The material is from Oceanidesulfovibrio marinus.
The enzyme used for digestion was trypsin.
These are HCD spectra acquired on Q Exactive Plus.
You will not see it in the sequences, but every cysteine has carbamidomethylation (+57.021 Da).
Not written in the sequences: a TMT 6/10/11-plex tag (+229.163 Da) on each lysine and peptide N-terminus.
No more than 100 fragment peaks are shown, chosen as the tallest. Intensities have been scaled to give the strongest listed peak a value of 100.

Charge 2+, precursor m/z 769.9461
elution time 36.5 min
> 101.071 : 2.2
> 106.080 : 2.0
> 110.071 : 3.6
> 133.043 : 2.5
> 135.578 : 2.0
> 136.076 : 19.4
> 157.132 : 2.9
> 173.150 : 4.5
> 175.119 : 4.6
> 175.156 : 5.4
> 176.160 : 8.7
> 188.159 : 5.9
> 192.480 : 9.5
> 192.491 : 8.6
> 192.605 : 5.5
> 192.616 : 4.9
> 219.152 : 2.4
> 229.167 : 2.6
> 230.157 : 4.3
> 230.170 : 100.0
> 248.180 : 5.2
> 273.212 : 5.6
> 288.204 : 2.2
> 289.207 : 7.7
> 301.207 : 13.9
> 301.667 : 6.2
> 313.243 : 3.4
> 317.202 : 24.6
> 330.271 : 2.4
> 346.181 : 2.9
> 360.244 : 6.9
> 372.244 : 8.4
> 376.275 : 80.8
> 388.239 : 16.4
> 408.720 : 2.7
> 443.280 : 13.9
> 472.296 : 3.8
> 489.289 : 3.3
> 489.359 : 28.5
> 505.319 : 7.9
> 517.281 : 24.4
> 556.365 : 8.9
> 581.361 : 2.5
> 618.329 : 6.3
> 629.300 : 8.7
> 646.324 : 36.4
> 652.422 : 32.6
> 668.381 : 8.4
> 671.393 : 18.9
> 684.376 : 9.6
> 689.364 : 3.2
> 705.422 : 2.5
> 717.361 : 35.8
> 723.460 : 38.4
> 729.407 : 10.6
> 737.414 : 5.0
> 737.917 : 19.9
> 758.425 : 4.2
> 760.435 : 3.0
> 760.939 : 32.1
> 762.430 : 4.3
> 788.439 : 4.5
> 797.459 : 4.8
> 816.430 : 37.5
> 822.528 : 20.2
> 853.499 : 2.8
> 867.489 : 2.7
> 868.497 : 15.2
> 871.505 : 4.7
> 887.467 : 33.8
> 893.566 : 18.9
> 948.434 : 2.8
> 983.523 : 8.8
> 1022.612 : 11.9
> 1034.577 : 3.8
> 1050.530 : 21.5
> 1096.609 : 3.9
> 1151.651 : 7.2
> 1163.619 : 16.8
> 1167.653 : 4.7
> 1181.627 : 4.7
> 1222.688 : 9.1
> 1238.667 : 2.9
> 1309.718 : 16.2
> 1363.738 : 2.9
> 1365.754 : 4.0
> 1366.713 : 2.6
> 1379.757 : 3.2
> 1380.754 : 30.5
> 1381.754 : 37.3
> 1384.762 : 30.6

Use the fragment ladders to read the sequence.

From precursor m/z 769.9461 and charge 2+, the neutral mass comes to 1537.878 Da.

The y ions, taken from the C-terminus, build up from water plus a proton (19.018):
y1 376.275: +357.257 = K(+229.16)
y2 489.359: +113.084 = L/I
y3 652.422: +163.063 = Y
y4 723.460: +71.038 = A
y5 822.528: +99.068 = V
y6 893.566: +71.038 = A
y7 1022.612: +129.046 = E
y8 1151.651: +129.039 = E
y9 1222.688: +71.037 = A
Step from the last y ion to MH+: 316.20 = S with the terminal +229.16

b series, read from the N-terminus, starting from a proton (1.007):
b1 317.202: +316.195 = S with the terminal +229.16
b2 388.239: +71.037 = A
b3 517.281: +129.042 = E
b4 646.324: +129.043 = E
b5 717.361: +71.037 = A
b6 816.430: +99.069 = V
b7 887.467: +71.037 = A
b8 1050.530: +163.063 = Y
b9 1163.619: +113.089 = L/I
From: last b ion; to: whole peptide (MH+ - H2O); difference: 357.26 = K(+229.16)

Peptide matched to the spectrum: SAEEAVAYLK, computed mass 1537.876 Da. Note that the steps do not separate L from I.

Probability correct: 0.99
What each peak is:
376.275 → y1
489.359 → y2
652.422 → y3
723.460 → y4
822.528 → y5
893.566 → y6
1022.612 → y7
1151.651 → y8
1222.688 → y9
317.202 → b1
388.239 → b2
517.281 → b3
646.324 → b4
717.361 → b5
816.430 → b6
887.467 → b7
1050.530 → b8
1163.619 → b9
289.207 → a1
360.244 → a2
489.289 → a3
618.329 → a4
689.364 → a5
788.439 → a6
760.939 → precursor-H2O^2+
136.076 → Y immonium
230.170 → intact tag
Probably mixed in: ELPDLCTYDGPADGPEGNR (3+), giving y1 175.119, y3 346.181, b2 472.296, y6 629.300, b4 684.376, b5 797.459